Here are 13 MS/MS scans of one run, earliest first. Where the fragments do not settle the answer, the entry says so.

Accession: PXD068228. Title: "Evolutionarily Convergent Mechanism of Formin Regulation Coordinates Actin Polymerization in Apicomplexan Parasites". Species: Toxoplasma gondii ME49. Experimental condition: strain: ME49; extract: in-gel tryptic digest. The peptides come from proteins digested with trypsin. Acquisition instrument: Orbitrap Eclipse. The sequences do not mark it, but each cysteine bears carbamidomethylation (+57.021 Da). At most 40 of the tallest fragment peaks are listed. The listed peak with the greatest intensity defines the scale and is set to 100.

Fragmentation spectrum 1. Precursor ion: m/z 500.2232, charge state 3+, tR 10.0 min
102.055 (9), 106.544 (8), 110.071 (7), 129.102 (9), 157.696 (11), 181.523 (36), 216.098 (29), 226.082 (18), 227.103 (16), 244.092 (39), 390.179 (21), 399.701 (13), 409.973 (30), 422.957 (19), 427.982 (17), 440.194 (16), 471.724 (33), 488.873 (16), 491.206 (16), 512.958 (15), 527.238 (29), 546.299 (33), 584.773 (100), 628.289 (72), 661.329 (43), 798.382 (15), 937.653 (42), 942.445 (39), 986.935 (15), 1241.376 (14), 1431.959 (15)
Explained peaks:
y5: 546.299
y6: 661.329
y7: 798.382
y7(2+): 399.701
y9: 942.445
y9(2+): 471.724
y11(2+): 584.773
y12(2+): 628.289
b2: 244.092
y10-H2O(2+): 527.238
b2-H2O: 226.082
a2: 216.098
int(PE): 227.103
immonium E: 102.055
immonium H: 110.071
First choice: NESPESGHDATAQR - 90%
Share of listed intensity explained: 62%
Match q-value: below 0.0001
From protein: Immune mapped protein 2 N-terminal domain-containing protein (TGME49_232280, S8F5Z1)
Species: Toxoplasma gondii

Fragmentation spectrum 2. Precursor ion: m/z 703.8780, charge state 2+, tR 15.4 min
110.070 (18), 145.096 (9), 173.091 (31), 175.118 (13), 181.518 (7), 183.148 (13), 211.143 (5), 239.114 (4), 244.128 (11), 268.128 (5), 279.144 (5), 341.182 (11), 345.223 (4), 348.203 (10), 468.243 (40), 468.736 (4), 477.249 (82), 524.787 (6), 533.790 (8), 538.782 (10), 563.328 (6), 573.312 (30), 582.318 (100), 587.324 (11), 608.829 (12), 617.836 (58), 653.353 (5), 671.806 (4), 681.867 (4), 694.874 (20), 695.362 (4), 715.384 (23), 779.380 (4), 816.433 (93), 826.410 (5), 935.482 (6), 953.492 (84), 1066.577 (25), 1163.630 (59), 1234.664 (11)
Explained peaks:
y1: 175.118
y3: 345.223
y5: 587.324
y6: 715.384
y7: 816.433
y8: 953.492
y8(2+): 477.249
y9: 1066.577
y9(2+): 533.790
y10: 1163.630
y10(2+): 582.318
y11: 1234.664
y11(2+): 617.836
y12(2+): 653.353
b2: 173.091
b3: 244.128
b4: 341.182
y8-H2O: 935.482
y8-H2O(2+): 468.243
y8-NH3(2+): 468.736
y9-H2O(2+): 524.787
y11-H2O(2+): 608.829
b6-H2O: 573.312
a2: 145.096
prec-H2O(2+): 694.874
prec-NH3(2+): 695.362
int(PI-CO): 183.148
int(PI): 211.143
int(HT): 239.114
int(PIH): 348.203
immonium H: 110.070
First choice: TAAPIHTQNQAVR - 99%
Share of listed intensity explained: 94%
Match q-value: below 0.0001
From protein: Transmembrane protein (TGME49_233220, S8F2E2)
Species: Toxoplasma gondii

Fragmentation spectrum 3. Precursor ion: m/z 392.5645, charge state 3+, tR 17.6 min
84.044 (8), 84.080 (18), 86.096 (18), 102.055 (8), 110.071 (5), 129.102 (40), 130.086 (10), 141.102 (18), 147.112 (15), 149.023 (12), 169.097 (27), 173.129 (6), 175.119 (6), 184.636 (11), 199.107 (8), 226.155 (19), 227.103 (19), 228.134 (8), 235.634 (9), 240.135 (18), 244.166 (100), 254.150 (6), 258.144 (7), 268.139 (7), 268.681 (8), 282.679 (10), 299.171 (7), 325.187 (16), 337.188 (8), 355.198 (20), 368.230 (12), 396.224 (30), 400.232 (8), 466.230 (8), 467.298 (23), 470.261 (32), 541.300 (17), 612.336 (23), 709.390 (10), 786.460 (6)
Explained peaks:
y1: 147.112
y2: 244.166
y4: 470.261
y4(2+): 235.634
y5: 541.300
y6: 612.336
y7: 709.390
y7(2+): 355.198
b5: 467.298
b6(2+): 282.679
y1-H2O: 129.102
y1-NH3: 130.086
y2-H2O: 226.155
b3-H2O(2+): 141.102
int(AP): 169.097
int(PE-CO): 199.107
int(PE): 227.103
int(APA): 240.135
int(APAP): 337.188
int(KAPA): 368.230
int(PAAPE): 466.230
immonium E-H2O: 84.044
immonium K-NH3: 84.080
immonium E: 102.055
First choice: VKAPAPAAPEPK - 99%
Share of listed intensity explained: 75%
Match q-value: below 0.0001
From protein: SAG-related sequence SRS44 (SRS44, S8EZL1)
Species: Toxoplasma gondii

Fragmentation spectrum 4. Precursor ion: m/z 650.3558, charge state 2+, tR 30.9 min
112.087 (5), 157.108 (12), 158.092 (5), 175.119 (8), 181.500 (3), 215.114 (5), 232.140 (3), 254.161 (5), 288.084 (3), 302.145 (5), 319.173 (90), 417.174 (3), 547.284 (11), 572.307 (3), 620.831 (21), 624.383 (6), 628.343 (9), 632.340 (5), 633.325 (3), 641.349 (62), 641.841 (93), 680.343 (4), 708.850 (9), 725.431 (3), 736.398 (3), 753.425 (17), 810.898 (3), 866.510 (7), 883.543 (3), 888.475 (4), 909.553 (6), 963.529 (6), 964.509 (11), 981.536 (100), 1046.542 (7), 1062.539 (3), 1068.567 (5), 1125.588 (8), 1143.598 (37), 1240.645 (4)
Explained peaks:
y1: 175.119
y2: 232.140
y3: 319.173
y5: 547.284
y8: 888.475
y10: 1046.542
y11: 1143.598
y11(2+): 572.307
b2: 254.161
b6: 624.383
b7: 753.425
b8: 866.510
b9: 981.536
b10: 1068.567
b11: 1125.588
y1-H2O: 157.108
y1-NH3: 158.092
y2-NH3: 215.114
y3-NH3: 302.145
y4-NH3: 417.174
b7-NH3: 736.398
b9-H2O: 963.529
b9-NH3: 964.509
a7: 725.431
prec-H2O(2+): 641.349
prec-NH3(2+): 641.841
immonium R-NH3: 112.087
First choice: RPGTLVEIDSGR - 99%
Share of listed intensity explained: 87%
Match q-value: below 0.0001
From protein: Mitochondrial association factor 1 form a1 (MAF1a1, S8GJB7)
Species: Toxoplasma gondii

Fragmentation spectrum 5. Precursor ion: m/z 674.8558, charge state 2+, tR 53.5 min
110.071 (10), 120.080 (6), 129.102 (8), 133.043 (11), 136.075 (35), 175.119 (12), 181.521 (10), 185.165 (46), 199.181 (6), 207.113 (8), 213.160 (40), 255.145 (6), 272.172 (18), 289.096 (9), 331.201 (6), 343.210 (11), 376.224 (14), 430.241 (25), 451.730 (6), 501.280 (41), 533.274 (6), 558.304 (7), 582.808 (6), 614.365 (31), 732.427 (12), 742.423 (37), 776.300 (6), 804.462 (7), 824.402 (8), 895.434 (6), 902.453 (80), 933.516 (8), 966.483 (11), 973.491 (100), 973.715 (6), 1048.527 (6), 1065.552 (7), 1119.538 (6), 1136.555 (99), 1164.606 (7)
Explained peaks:
y1: 175.119
y2: 272.172
y3: 343.210
y4: 430.241
y5: 501.280
y6: 614.365
y7: 742.423
y8: 902.453
y8(2+): 451.730
y9: 973.491
y10: 1136.555
b2: 213.160
b3: 376.224
y2-NH3: 255.145
a2: 185.165
int(CQ): 289.096
immonium C(cam): 133.043
immonium Y: 136.075
First choice: VLYACQLASAPR - 99%
Share of listed intensity explained: 79%
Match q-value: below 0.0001
From protein: Translation elongation factor 2 family protein, putative (TGME49_205470, S8F5K7)
Species: Toxoplasma gondii

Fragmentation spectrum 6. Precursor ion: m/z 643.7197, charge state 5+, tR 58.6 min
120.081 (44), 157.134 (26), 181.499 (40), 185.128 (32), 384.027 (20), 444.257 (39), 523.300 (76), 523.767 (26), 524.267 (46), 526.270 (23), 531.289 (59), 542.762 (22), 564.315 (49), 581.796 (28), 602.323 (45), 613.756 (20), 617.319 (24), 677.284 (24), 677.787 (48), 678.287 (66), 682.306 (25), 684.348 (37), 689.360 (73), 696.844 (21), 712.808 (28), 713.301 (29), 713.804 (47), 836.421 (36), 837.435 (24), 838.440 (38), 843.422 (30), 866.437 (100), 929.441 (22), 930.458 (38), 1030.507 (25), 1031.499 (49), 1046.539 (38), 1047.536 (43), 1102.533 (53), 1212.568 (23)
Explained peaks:
y4: 444.257
y5: 531.289
y6: 602.323
y7: 689.360
y8: 836.421
y12: 1212.568
b8: 866.437
b11(2+): 581.796
b12(2+): 617.319
a8: 838.440
immonium F: 120.081
First choice: ERPAPVSEPQAAASPSVGAEASSTTFSASPATR - 90%
Share of listed intensity explained: 33%
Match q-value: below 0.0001
From protein: Dihydrolipoamide acetyltransferase component of pyruvate dehydrogenase complex (TGRH88_007270, A0A7J6KDQ1)
Species: Toxoplasma gondii

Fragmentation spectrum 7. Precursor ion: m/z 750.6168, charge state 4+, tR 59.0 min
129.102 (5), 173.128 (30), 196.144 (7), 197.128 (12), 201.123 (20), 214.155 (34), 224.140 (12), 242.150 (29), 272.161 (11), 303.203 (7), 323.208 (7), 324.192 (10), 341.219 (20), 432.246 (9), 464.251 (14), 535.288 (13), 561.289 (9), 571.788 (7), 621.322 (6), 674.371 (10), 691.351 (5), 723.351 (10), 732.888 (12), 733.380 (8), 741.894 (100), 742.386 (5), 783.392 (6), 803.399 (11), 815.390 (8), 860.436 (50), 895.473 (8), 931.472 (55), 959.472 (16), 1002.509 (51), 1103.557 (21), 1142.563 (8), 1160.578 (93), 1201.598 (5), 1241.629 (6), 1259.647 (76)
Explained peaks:
y9: 959.472
y11: 1201.598
y13(2+): 723.351
y15(2+): 815.390
b2: 201.123
b3: 272.161
y9-CH4SO: 895.473
y13-CH4SO(2+): 691.351
y15-CH4SO(2+): 783.392
a2: 173.128
First choice: SLAATEGASDEKPIPSPM(ox)ELGVTM(ox)SHGVR - 60%
Another precursor seems to contribute: QLVGTAAGEIEEGVK (2+), giving b2 242.150, y3 303.203, b3 341.219, y4 432.246, y5 561.289, y6 674.371, y8 860.436, y9 931.472, y10 1002.509, y11 1103.557, y12 1160.578, y13 1259.647

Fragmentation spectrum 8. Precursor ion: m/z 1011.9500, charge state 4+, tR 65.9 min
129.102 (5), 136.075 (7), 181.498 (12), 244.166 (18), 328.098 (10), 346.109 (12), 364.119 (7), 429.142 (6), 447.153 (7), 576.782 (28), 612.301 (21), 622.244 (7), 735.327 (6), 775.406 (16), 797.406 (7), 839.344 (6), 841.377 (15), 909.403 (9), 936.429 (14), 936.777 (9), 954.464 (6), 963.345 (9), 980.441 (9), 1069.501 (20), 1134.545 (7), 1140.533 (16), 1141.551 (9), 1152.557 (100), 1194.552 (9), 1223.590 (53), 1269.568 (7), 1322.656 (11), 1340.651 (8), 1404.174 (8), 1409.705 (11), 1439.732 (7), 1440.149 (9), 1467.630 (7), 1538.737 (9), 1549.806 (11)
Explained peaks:
y2: 244.166
y7: 797.406
y10: 1152.557
y10(2+): 576.782
y11: 1223.590
y11(2+): 612.301
y12: 1322.656
y13: 1409.705
y14: 1538.737
y26(2+): 1404.174
y26(3+): 936.429
b3: 364.119
y1-H2O: 129.102
y10-H2O: 1134.545
b3-H2O: 346.109
b4-H2O: 447.153
b9-H2O: 963.345
int(PEEHE): 622.244
immonium Y: 136.075
First choice: ESM(ox)TSDGQESVAPYGHESVALDAEESVAPEEHESVTPK - 60%

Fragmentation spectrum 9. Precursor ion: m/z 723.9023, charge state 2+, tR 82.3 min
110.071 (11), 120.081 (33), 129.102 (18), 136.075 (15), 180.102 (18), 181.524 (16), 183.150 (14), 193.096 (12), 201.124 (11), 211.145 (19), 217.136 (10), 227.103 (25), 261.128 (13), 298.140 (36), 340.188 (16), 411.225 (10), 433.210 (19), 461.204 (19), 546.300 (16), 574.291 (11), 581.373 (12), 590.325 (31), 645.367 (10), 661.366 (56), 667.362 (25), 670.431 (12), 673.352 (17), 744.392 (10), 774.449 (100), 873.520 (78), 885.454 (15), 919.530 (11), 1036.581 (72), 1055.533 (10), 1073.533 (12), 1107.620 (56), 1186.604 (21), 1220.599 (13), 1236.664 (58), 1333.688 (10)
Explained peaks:
y6: 590.325
y7: 661.366
y8: 774.449
y9: 873.520
y10: 1036.581
y11: 1107.620
y12: 1236.664
y13(2+): 667.362
b2: 211.145
b3: 340.188
b4: 411.225
b5: 574.291
b6: 673.352
a2: 183.150
a6: 645.367
int(PE): 227.103
int(PEA): 298.140
int(PEAY): 461.204
immonium Y: 136.075
First choice: LPEAYVLAAAVSSR - 99%
Share of listed intensity explained: 69%
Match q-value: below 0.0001
From protein: Signal recognition particle subunit SRP68 (TGME49_258070, S8F3W3)
Species: Toxoplasma gondii

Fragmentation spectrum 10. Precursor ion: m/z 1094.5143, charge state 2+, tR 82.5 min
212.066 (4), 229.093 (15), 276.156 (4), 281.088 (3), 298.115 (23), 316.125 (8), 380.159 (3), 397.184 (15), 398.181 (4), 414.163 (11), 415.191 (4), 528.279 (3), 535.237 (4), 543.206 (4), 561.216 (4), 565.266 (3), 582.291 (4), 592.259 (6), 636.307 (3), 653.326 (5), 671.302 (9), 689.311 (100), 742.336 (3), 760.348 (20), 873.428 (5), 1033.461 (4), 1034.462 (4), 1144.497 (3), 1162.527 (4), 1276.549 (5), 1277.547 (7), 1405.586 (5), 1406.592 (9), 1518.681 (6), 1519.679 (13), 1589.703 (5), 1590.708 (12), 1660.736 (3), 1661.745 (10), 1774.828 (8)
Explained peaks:
y2: 276.156
y5: 535.237
y6: 592.259
y7: 689.311
y8: 760.348
y9: 873.428
y10: 1033.461
y12: 1276.549
y13: 1405.586
y14: 1518.681
y15: 1589.703
y16: 1660.736
b2: 229.093
b3: 316.125
b4: 415.191
b5: 528.279
y7-H2O: 671.302
y8-H2O: 742.336
y11-NH3: 1144.497
b2-NH3: 212.066
b3-H2O: 298.115
b4-H2O: 397.184
b6-NH3: 582.291
b7-NH3: 653.326
int(PGGSD): 414.163
int(PGGSDE): 543.206
y10 iso1: 1034.462
y12 iso1: 1277.547
y13 iso1: 1406.592
First choice: NNSVLAALEDQCLAPGGSDEK - 99%
Share of listed intensity explained: 82%
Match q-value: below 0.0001
From protein: Myosin-A (O00934)
Species: Toxoplasma gondii

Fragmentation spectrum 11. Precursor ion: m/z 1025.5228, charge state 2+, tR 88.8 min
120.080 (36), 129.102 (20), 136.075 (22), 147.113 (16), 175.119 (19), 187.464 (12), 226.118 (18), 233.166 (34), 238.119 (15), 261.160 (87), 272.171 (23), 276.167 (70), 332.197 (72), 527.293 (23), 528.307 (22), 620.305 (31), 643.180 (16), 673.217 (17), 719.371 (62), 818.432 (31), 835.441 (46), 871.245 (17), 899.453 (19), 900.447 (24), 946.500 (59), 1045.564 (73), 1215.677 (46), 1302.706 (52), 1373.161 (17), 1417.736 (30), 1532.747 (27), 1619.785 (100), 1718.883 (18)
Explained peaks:
y1: 175.119
y2: 276.167
y5: 620.305
y6: 719.371
y7: 818.432
y8: 946.500
y9: 1045.564
y11: 1215.677
y12: 1302.706
y13: 1417.736
y14: 1532.747
y15: 1619.785
y16: 1718.883
b2: 261.160
b3: 332.197
a2: 233.166
immonium F: 120.080
First choice: LFAVSDDSGLVQVVQTDTR - 99%
Share of listed intensity explained: 72%
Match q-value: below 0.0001
From protein: WD domain, G-beta repeat-containing protein (TGME49_239590, A0A125YMP2)
Species: Toxoplasma gondii

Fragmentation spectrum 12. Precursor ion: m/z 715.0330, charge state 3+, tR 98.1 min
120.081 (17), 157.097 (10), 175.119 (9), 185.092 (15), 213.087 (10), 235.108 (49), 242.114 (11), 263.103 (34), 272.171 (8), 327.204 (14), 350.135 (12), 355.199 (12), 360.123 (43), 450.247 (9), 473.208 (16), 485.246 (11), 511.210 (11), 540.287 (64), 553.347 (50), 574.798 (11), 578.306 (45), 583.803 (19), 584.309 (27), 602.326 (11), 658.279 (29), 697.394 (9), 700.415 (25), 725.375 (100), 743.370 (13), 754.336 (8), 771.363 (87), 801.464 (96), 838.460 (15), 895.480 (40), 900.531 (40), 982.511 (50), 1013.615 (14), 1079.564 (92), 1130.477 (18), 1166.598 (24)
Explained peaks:
y1: 175.119
y2: 272.171
y5: 553.347
y6: 700.415
y7: 801.464
y8: 900.531
y9: 1013.615
b4: 511.210
b5: 658.279
b6: 771.363
b9: 1130.477
b6-NH3: 754.336
a6: 743.370
int(PDM(ox)): 360.123
int(IPDM(ox)): 473.208
immonium F: 120.081
First choice: HMQNFIPDM(ox)LVTFPLAPR - 99%
Share of listed intensity explained: 41%
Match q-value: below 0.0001
From protein: Emp24/gp25L/p24 family protein (TGME49_310750, A0A125YIQ0)
Species: Toxoplasma gondii

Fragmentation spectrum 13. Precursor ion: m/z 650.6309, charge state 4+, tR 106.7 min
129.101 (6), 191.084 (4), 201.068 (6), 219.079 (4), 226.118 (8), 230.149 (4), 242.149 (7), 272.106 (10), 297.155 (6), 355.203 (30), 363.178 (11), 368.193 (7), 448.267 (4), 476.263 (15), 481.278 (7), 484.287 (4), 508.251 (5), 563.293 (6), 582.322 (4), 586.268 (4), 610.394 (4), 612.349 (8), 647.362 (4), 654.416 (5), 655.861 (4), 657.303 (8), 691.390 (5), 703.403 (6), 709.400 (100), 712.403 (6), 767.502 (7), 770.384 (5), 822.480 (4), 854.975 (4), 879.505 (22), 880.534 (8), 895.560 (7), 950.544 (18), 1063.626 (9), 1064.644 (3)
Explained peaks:
y4: 484.287
y6: 612.349
y7: 709.400
y7(2+): 355.203
y8: 822.480
y9: 879.505
y10: 950.544
y11: 1063.626
b2: 219.079
b6: 586.268
b7: 657.303
b8: 770.384
b13(2+): 655.861
b14(2+): 712.403
y1-H2O: 129.101
y7-H2O: 691.390
b2-H2O: 201.068
b3-H2O: 272.106
b14-H2O(2+): 703.403
a2: 191.084
int(PQ): 226.118
int(TK): 230.149
int(LAG): 242.149
int(APQ): 297.155
int(PGAH): 363.178
int(APQA): 368.193
int(PGAHI): 476.263
int(PQAAI): 481.278
int(PGAHIS): 563.293
int(PQAAIT): 582.322
First choice: MSAPQAAITKPLTILLAGIPGAHISK - 99%
Share of listed intensity explained: 86%
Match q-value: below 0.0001
From protein: Rhoptry protein ROP15 (ROP15, S8GHP7)
Species: Toxoplasma gondii